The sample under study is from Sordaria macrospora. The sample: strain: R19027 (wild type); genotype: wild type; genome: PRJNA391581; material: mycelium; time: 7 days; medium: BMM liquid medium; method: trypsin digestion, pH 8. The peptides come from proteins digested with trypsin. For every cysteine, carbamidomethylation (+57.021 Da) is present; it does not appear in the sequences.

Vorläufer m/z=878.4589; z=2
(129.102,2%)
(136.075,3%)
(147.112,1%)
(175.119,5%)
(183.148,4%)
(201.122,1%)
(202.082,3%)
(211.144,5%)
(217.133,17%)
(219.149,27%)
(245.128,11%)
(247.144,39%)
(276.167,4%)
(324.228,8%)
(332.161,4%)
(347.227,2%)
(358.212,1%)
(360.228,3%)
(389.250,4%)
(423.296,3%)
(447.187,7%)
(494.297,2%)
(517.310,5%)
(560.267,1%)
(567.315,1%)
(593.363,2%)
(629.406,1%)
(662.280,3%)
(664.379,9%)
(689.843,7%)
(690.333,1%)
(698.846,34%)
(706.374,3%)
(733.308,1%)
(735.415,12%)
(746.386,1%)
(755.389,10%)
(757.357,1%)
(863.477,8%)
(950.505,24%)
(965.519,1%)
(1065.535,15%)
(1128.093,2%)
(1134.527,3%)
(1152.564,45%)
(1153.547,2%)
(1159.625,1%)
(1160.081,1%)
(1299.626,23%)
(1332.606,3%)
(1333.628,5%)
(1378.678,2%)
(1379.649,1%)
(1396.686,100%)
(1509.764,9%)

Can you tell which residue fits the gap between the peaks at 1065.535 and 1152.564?
Taking the difference yields 87.029, in agreement with serine (S), residue mass 87.032.

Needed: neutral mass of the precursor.
Result 1754.903 Da; calc: (m/z − 1.00728) × 2.

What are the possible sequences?
FVLPFSDSQAFQLTR
Estimated probability: 0.99

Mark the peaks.
175.12  y1+
183.15  internal-LP-CO
211.14  internal-LP
217.13  internal-PF-CO
219.15  a2+
245.13  internal-PF
247.14  b2+
276.17  y2+
332.16  internal-PFS
358.21  internal-LPF
360.23  b3+
389.25  y3+
447.19  internal-PFSD
517.31  y4+
662.28  internal-PFSDSQ
664.38  y5+
689.84  y12-H2O++
690.33  y12-NH3++
698.85  y12++
735.42  y6+
746.39  y13-H2O++
755.39  y13++
863.48  y7+
950.51  y8+
1065.54  y9+
1152.56  y10+
1299.63  y11+
1378.68  y12-H2O+
1379.65  y12-NH3+
1396.69  y12+
1509.76  y13+